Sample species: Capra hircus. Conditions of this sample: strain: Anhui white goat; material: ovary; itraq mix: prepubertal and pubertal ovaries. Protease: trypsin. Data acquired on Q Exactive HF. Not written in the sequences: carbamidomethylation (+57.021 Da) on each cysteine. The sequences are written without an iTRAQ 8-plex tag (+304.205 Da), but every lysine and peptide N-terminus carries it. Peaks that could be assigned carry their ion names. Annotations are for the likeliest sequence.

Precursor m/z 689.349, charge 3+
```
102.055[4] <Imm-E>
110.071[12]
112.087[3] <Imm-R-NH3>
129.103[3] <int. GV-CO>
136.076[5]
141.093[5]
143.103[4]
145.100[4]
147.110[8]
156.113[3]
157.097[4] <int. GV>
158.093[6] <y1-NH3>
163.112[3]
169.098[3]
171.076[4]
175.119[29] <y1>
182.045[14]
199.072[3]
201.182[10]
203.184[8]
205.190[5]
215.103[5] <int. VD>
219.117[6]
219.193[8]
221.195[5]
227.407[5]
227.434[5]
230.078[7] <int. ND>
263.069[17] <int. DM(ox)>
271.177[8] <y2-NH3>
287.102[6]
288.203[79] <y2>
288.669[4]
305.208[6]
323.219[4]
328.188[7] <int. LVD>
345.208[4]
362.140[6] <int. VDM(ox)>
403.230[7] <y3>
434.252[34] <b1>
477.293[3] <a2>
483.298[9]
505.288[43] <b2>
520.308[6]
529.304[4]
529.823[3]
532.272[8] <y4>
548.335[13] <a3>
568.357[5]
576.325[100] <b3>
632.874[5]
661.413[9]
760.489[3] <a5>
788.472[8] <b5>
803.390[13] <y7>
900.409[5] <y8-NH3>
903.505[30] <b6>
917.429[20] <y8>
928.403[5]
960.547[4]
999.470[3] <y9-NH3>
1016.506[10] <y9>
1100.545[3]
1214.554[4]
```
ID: EAALVDM(ox)VNDGVEDLR
Reliability: near certain
Molecular formula: C79[13C]7H144N23[15N]O32S; Calculated mass: 2065.0304 Da; Share of listed intensity explained: 70%; Cleavages seen: 12 of 15; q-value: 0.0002; Neutral mass: 2065.025 Da